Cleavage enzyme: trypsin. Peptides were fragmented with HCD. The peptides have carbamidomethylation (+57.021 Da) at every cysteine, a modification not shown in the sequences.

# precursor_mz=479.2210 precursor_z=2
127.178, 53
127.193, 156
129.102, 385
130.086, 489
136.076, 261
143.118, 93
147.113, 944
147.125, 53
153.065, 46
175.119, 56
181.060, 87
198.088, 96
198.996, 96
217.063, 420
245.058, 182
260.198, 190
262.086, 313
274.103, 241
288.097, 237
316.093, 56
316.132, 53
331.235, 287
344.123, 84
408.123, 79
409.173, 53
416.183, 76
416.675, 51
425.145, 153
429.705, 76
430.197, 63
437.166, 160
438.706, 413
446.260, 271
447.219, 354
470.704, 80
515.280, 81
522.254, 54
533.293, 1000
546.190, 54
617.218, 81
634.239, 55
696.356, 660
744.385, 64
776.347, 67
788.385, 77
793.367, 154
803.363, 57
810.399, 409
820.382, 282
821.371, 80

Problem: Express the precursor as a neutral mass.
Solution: The calculation (m/z − 1.00728) × 2 returns 956.427 Da.

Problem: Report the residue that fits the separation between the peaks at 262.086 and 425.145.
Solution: The gap comes to 163.059. The residue that fits is tyrosine (Y), residue mass 163.063.

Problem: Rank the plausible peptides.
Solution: M[+15.9949]NYSDAIK, probability 99%

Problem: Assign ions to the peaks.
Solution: {"147.113": "y1", "260.198": "y2", "331.235": "y3", "446.260": "y4", "533.293": "y5", "696.356": "y6", "810.399": "y7", "262.086": "b2", "425.145": "b3", "129.102": "y1-H2O", "130.086": "y1-NH3", "515.280": "y5-H2O", "793.367": "y7-NH3", "198.088": "b2-CH4SO", "245.058": "b2-NH3", "408.123": "b3-NH3", "447.219": "prec-CH4SO++", "470.704": "prec-NH3++", "274.103": "int(SDA)", "437.166": "int(YSDA)", "136.076": "imm(Y)"}

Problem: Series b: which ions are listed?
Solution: b2 and b3.

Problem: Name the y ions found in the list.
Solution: y1, y2, y3, y4, y5, y6 and y7.